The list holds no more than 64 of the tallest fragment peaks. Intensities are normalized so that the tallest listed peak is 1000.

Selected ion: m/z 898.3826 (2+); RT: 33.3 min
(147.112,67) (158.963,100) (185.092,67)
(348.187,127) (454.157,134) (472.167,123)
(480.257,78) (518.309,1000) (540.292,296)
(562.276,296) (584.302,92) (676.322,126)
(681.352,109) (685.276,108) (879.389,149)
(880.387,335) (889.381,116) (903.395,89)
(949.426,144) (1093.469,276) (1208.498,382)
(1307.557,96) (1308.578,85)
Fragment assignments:
1208.498,y12
562.276,y5
1093.469,y11
949.426,y9
348.187,y3
676.322,y6
472.167,b5-NH3
889.381,precursor-H2O++
685.276,b7-H2O
1307.557,y13
147.112,y1
Putative IDs:
1. QTGSDVDGSASDNDVNSK 90%
Mods: none | Calculated mass: 1794.7504 Da | Precursor mass error: +0.1 ppm | Backbone bonds with an ion: 8 of 17 | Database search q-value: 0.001 | Protein match: E3 ubiquitin-protein ligase listerin (RKR1, Q04781) | Protein positions: 1220-1237 | Taxon: Saccharomyces cerevisiae | Precursor neutral mass: 1794.751 Da

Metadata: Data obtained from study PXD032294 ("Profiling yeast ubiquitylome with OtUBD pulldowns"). Source species: Saccharomyces cerevisiae. Peptides were generated by digestion with trypsin. What were the spectra measured on? Q Exactive.